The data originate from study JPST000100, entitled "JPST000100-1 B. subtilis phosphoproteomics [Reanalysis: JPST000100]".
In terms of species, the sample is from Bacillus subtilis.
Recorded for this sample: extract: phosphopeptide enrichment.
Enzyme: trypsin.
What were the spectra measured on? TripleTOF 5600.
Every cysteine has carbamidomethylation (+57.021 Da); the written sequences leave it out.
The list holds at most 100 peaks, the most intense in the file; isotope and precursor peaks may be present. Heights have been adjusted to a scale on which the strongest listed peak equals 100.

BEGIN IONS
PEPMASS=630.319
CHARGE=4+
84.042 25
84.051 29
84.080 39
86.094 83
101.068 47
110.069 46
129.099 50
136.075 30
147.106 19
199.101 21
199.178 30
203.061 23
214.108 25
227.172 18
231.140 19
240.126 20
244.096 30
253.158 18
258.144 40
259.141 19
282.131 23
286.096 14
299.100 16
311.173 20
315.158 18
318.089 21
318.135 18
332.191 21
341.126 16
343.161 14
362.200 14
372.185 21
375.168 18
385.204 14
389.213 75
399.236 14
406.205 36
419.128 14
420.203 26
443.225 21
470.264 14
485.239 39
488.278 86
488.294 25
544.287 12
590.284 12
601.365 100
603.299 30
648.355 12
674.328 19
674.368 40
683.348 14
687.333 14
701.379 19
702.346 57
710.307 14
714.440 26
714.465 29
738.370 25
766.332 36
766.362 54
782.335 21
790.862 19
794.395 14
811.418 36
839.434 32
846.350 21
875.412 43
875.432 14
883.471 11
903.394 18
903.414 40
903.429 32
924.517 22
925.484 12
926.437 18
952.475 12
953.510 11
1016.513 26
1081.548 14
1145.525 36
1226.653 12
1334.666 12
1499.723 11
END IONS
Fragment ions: 332.191: y3, 389.213: y4, 488.278: y5, 601.365: y6, 714.440: y7, 399.236: b3, 603.299: b5, 766.362: b6, 903.414: b7, 1016.513: b8, 1145.525: b9, 782.335: b13^2+, 258.144: y2-NH3, 372.185: y4-NH3, 375.168: b6-NH3^2+, 875.412: a7, 84.080: immonium K-NH3, 86.094: immonium L/I, 110.069: immonium H, 136.075: immonium Y
Suggested sequence: LREM(ox)GYHIETSDDQLLIVGGQK
Posterior probability: 99%
PTMs: oxidation on M4; Elemental formula: C108H176N30O37S; Theoretical neutral mass: 2517.2533 Da; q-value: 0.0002; Species: Bacillus subtilis; Neutral mass: 2517.247 Da